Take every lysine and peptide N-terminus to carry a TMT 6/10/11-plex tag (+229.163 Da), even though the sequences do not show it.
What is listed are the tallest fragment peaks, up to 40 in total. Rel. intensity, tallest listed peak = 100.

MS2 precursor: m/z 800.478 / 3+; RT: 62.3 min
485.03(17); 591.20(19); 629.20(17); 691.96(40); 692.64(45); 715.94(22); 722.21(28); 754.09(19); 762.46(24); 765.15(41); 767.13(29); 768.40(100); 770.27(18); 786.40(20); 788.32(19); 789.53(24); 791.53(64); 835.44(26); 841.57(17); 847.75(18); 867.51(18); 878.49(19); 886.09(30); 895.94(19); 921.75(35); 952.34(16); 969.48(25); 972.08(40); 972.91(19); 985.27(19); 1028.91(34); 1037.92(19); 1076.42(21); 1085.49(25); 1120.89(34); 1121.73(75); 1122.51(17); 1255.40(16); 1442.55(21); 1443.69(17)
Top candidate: NITAPSRPPPGLTGQKPPL - fair
Marked peaks:
485.03(17) <?>; 591.20(19) <y15³⁺>; 629.20(17) <b4>; 691.96(40) <?>; 692.64(45) <?>; 715.94(22) <y12²⁺ or b12²⁺>; 722.21(28) <?>; 754.09(19) <?>; 762.46(24) <?>; 765.15(41) <?>; 767.13(29) <?>; 768.40(100) <?>; 770.27(18) <?>; 786.40(20) <b14-NH3²⁺ or b14-H2O²⁺>; 788.32(19) <?>; 789.53(24) <?>; 791.53(64) <?>; 835.44(26) <?>; 841.57(17) <?>; 847.75(18) <?>; 867.51(18) <?>; 878.49(19) <?>; 886.09(30) <y15²⁺>; 895.94(19) <?>; 921.75(35) <y16²⁺>; 952.34(16) <?>; 969.48(25) <b7 or y7>; 972.08(40) <y17²⁺>; 972.91(19) <?>; 985.27(19) <?>; 1028.91(34) <y18²⁺>; 1037.92(19) <b16²⁺>; 1076.42(21) <?>; 1085.49(25) <?>; 1120.89(34) <?>; 1121.73(75) <?>; 1122.51(17) <?>; 1255.40(16) <?>; 1442.55(21) <?>; 1443.69(17) <?>

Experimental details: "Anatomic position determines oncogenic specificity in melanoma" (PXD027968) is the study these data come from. Sample from Homo sapiens. The study asks why CRKL amplification drives acral melanoma and identifies CRKL interaction partners by immunoprecipitation mass spectrometry. A melanoma cell line overexpressing V5-tagged CRKL was compared with one overexpressing untagged CRKL, with anti-V5 pull-downs in replicates combined into one TMT11-plex set. Experimental condition: strain: WM3918; material: melanoma cells; genotype: CRKL overexpression; extract: anti-V5 immunoprecipitation; multiplexed groups: V5-tagged CRKL bait (6 replicates) and untagged CRKL control (5 replicates). Proteins were digested with trypsin. The instrument in this experiment was Orbitrap Fusion Lumos; ions were fragmented by CID. Expect fragment mass errors of up to 0.5 m/z.